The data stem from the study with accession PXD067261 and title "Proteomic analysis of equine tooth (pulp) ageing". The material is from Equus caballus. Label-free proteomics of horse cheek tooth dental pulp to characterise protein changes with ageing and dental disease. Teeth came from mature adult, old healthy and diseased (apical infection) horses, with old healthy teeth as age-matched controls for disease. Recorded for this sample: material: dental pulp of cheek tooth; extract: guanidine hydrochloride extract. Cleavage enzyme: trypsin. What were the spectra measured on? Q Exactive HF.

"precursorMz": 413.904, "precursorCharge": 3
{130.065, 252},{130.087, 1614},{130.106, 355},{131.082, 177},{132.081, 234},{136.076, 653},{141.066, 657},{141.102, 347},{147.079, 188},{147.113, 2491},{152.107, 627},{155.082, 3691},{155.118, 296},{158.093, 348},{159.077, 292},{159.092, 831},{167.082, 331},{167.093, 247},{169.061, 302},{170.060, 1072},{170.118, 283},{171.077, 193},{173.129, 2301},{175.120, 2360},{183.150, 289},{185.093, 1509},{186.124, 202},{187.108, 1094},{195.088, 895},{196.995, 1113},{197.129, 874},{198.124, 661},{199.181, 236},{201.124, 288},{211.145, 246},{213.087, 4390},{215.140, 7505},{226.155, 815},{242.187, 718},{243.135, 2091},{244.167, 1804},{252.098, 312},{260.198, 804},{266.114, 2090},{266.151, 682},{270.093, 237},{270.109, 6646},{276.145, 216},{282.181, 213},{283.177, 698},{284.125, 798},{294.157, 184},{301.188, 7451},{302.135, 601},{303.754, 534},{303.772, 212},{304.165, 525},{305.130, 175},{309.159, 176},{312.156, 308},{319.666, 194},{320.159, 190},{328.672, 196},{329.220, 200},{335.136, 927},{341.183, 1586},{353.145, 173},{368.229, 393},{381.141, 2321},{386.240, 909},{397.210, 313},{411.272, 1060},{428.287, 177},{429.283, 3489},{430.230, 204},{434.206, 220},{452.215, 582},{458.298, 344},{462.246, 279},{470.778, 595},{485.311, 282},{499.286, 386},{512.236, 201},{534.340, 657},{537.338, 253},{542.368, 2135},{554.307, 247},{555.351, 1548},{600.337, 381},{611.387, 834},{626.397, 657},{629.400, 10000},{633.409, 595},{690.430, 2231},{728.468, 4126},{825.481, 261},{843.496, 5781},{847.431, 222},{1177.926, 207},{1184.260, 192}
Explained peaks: 130.087 y1-NH3; 147.113 y1; 155.082 GP internal; 173.129 SL-CO internal; 185.093 PD-CO internal; 186.124 KG internal; 187.108 VS internal; 201.124 SL internal; 213.087 PD internal; 215.140 a2; 226.155 y2-H2O; 242.187 LK internal; 243.135 b2; 244.167 y2; 266.114 EGP-H2O internal; 270.109 GPD internal; 283.177 y3-H2O; 284.125 EGP internal; 301.188 y3; 302.135 DVS internal; 312.156 PDV internal; 329.220 SLK internal; 386.240 SLKG internal; 397.210 b4; 411.272 y4-H2O; 428.287 VSLK internal; 429.283 y4; 470.778 y9^2+; 499.286 y10^2+; 512.236 b5; 542.368 y5; 611.387 y6-H2O; 629.400 y6; 728.468 y7; 825.481 y8-H2O; 843.496 y8
Ranked matches: {"LEGPDVSLKGPK": 0.99}
Theoretical neutral mass: 1238.6871 Da
Share of listed intensity explained: 70%
Bond coverage: 10 of 11
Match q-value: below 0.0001
From protein: AHNAK nucleoprotein (AHNAK, A0A3Q2HJF2)
Position in protein: 5262-5273